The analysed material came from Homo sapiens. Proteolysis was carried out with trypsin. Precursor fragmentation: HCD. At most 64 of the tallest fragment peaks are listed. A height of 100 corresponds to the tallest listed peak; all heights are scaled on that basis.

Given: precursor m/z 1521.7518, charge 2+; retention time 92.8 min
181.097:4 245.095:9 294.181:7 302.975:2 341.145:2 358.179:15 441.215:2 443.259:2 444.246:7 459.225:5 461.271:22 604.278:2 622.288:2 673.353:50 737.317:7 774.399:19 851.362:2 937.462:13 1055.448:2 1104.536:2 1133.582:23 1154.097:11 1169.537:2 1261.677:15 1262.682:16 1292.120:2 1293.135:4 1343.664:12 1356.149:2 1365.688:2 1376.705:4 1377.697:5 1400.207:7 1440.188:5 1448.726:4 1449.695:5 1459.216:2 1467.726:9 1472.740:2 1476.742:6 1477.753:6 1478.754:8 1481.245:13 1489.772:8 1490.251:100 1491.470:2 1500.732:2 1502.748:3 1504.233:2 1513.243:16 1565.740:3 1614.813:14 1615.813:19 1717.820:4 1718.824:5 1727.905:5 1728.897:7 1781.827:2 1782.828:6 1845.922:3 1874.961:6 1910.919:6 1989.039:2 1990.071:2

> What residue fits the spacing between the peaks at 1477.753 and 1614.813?
The two peaks differ by 137.060; this matches histidine (H), residue mass 137.059.

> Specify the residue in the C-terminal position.
Lysine (K).

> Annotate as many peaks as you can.
461.271: y4, 673.353: y6, 774.399: y7, 937.462: y8, 1133.582: y10, 1261.677: y11, 1376.705: y12, 1477.753: y13, 1614.813: y14, 1727.905: y15, 1874.961: y16, 245.095: b2, 358.179: b3, 459.225: b4, 622.288: b5, 737.317: b6, 851.362: b7, 1055.448: b9, 1565.740: b13, 1781.827: b15, 443.259: y4-H2O, 444.246: y4-NH3, 181.097: b2-CH4SO, 294.181: b3-CH4SO, 441.215: b4-H2O, 604.278: b5-H2O, 1104.536: b10-CH4SO, 1717.820: b15-CH4SO, 1845.922: b16-CH4SO, 1440.188: b25-NH3^2+, 1513.243: prec-NH3^2+, 341.145: int. PDQ, 1262.682: y11 isotope, 1377.697: y12 isotope, 1478.754: y13 isotope, 1615.813: y14 isotope, 1718.824: b15-CH4SO isotope, 1728.897: y15 isotope

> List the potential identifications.
M[Oxidation]PITYDNGFLFIHTDKPVYTPDQSVK (prob. 0.99)

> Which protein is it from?
Complement C5 (C5, P01031), residues 117 to 142.

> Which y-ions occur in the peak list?
y4, y6, y7, y8, y10, y11, y12, y13, y14, y15 and y16.